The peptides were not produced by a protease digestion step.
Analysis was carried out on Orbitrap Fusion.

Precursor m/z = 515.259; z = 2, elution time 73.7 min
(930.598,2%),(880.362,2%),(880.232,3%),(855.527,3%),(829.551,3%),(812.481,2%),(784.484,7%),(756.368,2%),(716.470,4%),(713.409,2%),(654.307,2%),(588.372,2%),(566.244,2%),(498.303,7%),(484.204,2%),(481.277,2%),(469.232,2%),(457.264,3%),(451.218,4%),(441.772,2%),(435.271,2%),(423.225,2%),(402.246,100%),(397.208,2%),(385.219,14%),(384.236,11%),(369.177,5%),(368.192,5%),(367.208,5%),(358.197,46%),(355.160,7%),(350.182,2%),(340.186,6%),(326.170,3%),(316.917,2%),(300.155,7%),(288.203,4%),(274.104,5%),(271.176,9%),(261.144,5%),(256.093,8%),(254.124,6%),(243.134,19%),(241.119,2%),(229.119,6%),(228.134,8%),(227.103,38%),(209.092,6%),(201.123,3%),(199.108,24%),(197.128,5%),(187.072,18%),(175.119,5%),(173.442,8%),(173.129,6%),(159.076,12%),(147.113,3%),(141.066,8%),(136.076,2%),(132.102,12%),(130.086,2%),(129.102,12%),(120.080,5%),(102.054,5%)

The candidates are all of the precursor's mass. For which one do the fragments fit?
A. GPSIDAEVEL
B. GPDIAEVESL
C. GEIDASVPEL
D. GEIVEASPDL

C = GEIDASVPEL.

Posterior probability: 0.99
Fragment matches: imm(E) 102.054 | y1 132.102 | a2 159.076 | b2 187.072 | y2-18 243.134 | DAS-18 internal 256.093 | y2 261.144 | DAS internal 274.104 | b3 300.155 | VPE internal 326.170 | y3-18 340.186 | y3 358.197 | y4 457.264 | b7-18 654.307